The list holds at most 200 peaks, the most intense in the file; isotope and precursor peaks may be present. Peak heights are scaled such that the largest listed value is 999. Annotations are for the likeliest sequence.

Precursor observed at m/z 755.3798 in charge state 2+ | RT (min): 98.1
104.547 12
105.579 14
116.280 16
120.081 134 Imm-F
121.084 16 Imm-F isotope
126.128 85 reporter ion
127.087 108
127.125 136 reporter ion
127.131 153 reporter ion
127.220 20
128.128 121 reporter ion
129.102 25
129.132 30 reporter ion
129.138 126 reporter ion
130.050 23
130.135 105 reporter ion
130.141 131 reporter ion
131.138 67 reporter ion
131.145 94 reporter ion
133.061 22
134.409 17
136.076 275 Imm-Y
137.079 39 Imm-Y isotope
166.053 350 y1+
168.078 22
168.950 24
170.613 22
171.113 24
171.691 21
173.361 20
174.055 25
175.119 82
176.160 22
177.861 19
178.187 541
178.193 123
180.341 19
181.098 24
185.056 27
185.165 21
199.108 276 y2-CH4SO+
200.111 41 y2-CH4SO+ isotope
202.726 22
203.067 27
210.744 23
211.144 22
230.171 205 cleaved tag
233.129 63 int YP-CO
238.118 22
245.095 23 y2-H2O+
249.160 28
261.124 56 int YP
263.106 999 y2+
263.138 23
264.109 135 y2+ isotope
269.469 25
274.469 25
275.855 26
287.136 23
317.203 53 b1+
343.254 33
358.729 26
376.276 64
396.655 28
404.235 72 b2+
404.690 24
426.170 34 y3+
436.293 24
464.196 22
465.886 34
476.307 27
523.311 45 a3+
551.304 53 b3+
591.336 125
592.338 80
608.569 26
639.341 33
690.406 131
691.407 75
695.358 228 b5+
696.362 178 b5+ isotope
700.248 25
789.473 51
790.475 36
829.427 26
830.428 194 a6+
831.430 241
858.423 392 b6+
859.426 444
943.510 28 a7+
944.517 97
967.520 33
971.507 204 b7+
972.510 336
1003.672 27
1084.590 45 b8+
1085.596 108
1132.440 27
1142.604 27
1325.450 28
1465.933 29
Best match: [TMT6plex]-SSFSGYLLYPM[Oxidation] - fairly confident or [TMT6plex]-SSFSGYLLYP[Oxidation]M - doubtful
These differ only in where the modification sits.
Theoretical neutral mass: 1508.7424 Da | Mass error: +1.7 ppm | Cleavages seen: 9 of 10

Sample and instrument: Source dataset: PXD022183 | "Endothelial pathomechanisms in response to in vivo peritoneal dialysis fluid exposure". The material is from Homo sapiens. Proteins were proteolysed with trypsin. Spectra were acquired by HCD fragmentation; the instrument was Q Exactive.